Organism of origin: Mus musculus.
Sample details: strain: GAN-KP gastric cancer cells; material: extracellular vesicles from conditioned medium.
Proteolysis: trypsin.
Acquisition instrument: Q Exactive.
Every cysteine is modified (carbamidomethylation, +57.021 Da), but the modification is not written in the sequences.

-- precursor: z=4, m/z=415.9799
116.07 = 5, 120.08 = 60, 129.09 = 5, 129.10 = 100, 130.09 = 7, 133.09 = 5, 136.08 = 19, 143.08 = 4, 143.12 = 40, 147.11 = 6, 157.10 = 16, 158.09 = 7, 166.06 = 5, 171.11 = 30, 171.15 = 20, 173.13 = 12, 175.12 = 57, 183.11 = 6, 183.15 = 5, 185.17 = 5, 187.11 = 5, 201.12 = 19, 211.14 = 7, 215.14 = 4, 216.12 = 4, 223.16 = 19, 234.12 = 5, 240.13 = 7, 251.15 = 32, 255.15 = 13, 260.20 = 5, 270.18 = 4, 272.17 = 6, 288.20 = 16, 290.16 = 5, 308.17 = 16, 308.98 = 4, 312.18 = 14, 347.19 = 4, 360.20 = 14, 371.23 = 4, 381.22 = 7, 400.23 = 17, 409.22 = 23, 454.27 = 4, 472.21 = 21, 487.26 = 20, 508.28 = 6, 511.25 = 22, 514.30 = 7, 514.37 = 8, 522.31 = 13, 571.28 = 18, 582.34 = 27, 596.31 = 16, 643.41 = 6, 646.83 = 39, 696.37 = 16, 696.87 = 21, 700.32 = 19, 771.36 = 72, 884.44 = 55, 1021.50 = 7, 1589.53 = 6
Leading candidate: LGVVTGLHLAEVCHR
How sure: 0.99
Alternatives: -
Elemental formula: C72H121N23O20S
Calculated monoisotopic mass: 1659.8879 Da
Share of listed intensity explained: 66%
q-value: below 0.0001
From protein: Natural resistance-associated macrophage protein 2 (Slc11a2, P49282)
Organism: Mus musculus
Measured neutral mass: 1659.890 Da
Peak labels:
| m/z | ion |
|---|---|
| 129.10 | GV-28 internal |
| 143.12 | a2 |
| 157.10 | GV internal |
| 158.09 | y1-17 |
| 171.11 | b2 |
| 173.13 | VT-28 internal |
| 175.12 | y1 |
| 183.11 | VT-18 internal |
| 201.12 | VT internal |
| 223.16 | LH-28 internal |
| 251.15 | LH internal |
| 270.18 | b3 |
| 308.17 | GLH internal |
| 312.18 | y2 |
| 371.23 | VTGL internal |
| 409.22 | TGLH internal |
| 472.21 | y3 |
| 511.25 | y8^2 |
| 571.28 | y4 |
| 596.31 | y10^2 |
| 646.83 | y11^2 |
| 696.37 | y12^2 |
| 696.87 | y12^2 iso1 |
| 700.32 | y5 |
| 771.36 | y6 |
| 884.44 | y7 |
| 1021.50 | y8 |